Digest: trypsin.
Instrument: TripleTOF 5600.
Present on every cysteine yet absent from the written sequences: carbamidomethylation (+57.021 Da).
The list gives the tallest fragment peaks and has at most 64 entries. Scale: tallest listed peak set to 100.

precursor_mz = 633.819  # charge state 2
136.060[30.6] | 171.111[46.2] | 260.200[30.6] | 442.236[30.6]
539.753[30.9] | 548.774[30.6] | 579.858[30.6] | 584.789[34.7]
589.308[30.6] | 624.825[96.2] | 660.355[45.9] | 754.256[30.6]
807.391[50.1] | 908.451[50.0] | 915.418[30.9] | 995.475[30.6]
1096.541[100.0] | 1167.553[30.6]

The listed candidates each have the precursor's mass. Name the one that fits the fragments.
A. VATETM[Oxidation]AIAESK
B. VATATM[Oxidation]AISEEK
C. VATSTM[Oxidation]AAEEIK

Answer: C
b and y ions matched to peaks: 4 for A, 4 for B and 9 for C.

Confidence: 99%
Peak assignments:
- y2, 260.200
- y5, 589.308
- y6, 660.355
- y7, 807.391
- y8, 908.451
- y9, 995.475
- y10^2, 548.774
- y11, 1167.553
- b2, 171.111
- y10-18^2, 539.753
- b5-18, 442.236